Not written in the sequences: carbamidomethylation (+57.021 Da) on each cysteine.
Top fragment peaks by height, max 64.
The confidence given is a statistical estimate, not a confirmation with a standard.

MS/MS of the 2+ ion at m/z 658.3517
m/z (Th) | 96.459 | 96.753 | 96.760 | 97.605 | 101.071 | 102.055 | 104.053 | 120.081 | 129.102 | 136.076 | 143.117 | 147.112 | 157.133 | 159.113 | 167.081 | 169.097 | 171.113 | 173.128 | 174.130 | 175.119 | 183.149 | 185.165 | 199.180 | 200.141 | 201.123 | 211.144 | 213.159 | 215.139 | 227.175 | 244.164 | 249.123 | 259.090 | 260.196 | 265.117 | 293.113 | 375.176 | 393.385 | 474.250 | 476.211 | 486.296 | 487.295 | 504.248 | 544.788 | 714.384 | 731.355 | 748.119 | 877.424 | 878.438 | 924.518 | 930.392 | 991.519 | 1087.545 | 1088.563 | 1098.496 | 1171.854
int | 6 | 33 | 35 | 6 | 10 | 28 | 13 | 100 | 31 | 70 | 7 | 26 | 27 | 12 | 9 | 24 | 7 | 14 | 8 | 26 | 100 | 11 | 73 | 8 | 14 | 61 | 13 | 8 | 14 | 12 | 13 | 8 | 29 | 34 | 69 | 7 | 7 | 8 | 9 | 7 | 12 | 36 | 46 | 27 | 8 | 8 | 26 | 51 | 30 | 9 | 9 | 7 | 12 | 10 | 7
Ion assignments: 147.11 y1 +K, 504.25 y4 +PEM, 714.38 y6 +PL, 924.52 y8 +PI, 293.11 b2 +YE, 129.10 y1-H2O, 265.12 a2, 102.06 E immonium, 104.05 M immonium, 136.08 Y immonium
What it could be: {"YEVPIPLPEMK": "very strong, 99%"}
Elemental formula: C62H98N12O17S | Theoretical neutral mass: 1314.6894 Da | Measured neutral mass: 1314.689 Da | Residues the ladder does not order: Y1-E2, P4-I5, P6-L7, P8-M10

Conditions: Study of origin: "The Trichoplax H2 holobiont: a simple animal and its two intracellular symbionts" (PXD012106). This one is from Trichoplax sp. H2. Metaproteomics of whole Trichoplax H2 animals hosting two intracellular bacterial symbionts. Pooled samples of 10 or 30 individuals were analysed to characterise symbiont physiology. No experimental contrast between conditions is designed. For digestion, trypsin was used. Tandem mass spectra were obtained on Q Exactive by means of HCD fragmentation.